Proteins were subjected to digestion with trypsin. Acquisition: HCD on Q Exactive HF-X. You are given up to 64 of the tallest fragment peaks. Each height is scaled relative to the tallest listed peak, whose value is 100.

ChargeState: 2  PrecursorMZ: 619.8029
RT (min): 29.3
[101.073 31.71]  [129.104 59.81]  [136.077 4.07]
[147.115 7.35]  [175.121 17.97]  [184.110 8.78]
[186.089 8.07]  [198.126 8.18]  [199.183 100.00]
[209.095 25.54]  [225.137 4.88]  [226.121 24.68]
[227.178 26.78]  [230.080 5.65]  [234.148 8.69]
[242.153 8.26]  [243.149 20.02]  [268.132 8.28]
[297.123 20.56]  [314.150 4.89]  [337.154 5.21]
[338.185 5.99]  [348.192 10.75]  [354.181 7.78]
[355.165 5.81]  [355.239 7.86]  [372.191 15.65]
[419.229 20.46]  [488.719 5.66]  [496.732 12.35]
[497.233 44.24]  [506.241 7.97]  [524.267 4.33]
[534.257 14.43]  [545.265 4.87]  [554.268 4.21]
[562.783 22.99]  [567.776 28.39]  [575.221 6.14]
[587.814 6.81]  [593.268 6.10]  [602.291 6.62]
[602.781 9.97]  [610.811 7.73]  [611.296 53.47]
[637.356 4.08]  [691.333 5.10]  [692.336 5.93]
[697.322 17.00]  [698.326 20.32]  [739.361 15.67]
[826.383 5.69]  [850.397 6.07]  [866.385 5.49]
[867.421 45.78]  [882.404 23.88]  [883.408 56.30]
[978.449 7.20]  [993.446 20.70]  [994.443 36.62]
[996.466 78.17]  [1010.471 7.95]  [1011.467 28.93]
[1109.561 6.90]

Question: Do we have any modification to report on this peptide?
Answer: No reportable modification.

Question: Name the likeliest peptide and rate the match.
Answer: {"NKEQQSWYR": 0.90}

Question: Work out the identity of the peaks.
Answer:
101.07 → Q immonium
136.08 → Y immonium
175.12 → y1+
225.14 → b2-H2O+
226.12 → b2-NH3+
243.15 → b2+
338.19 → y2+
354.18 → b3-H2O+
355.17 → b3-NH3+
372.19 → b3+
524.27 → y3+
554.27 → y8-NH3++
562.78 → y8++
611.30 → y4+
739.36 → y5+
850.40 → y6-NH3+
867.42 → y6+
883.41 → b7-H2O+
978.45 → y7-H2O+
996.47 → y7+

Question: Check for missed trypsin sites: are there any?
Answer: Missed cleavages: 1; C-terminal to K2.